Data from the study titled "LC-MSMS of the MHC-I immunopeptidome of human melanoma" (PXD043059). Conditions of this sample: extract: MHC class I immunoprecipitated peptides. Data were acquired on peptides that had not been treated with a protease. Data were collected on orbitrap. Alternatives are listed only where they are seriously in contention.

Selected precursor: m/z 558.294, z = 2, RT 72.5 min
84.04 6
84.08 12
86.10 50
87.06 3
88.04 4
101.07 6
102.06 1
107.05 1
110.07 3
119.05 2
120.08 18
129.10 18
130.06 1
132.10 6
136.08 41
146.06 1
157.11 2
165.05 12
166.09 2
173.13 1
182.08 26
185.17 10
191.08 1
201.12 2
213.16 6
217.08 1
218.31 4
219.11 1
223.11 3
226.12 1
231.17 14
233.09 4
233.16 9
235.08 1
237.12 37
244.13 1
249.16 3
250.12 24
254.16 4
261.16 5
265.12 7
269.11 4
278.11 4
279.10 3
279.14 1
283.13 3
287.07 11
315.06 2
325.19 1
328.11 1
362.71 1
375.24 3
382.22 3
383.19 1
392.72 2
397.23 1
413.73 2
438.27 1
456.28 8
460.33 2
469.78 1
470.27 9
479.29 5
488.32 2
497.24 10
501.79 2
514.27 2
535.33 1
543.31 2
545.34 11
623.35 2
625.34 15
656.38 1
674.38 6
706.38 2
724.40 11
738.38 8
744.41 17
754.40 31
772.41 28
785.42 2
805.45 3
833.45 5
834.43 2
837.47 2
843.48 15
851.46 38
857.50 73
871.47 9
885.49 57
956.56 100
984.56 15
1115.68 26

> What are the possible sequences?
TYLDRLATY (confidence 0.85)

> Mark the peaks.
imm(L/I) at 86.10 | imm(D) at 88.04 | imm(Y) at 136.08 | y(1) at 182.08 | a(2) at 237.12 | b(2) at 265.12 | y(2) at 283.13 | y(5) at 623.35 | y(6) at 738.38 | b(6)-H2O at 744.41 | a(7) at 805.45 | b(7) at 833.45 | y(7)-NH3 at 834.43 | y(7) at 851.46
Probable second peptide in the scan: RPQDKFLVL (2+, m/z 558.33): y(1) at 132.10 | y(2) at 231.17 | b(2) at 254.16 | b(3) at 382.22 | b(4) at 497.24 | b(5) at 625.34 | b(6) at 772.41 | b(7) at 885.49 | b(8) at 984.56